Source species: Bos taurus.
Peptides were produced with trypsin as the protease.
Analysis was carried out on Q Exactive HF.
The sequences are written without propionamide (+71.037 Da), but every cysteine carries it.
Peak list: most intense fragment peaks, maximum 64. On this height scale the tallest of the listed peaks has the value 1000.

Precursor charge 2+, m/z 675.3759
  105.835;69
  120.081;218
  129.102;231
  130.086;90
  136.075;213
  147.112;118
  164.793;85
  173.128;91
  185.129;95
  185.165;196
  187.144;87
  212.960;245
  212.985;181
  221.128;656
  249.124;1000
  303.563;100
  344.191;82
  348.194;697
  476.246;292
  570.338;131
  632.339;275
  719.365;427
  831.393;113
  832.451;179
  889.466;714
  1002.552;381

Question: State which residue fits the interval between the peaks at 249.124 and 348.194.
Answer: Observed 99.070, residue mass 99.068, matched to valine (V).

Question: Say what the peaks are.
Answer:
- 147.112: y1
- 476.246: y5
- 632.339: y7
- 719.365: y8
- 832.451: y9
- 889.466: y10
- 1002.552: y11
- 249.124: b2
- 348.194: b3
- 129.102: y1-H2O
- 130.086: y1-NH3
- 221.128: a2
- 120.081: imm F

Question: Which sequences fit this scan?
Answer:
- TFVIGISGVTNGGK	0.99

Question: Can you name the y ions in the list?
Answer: y1, y5, y7, y8, y9, y10 and y11.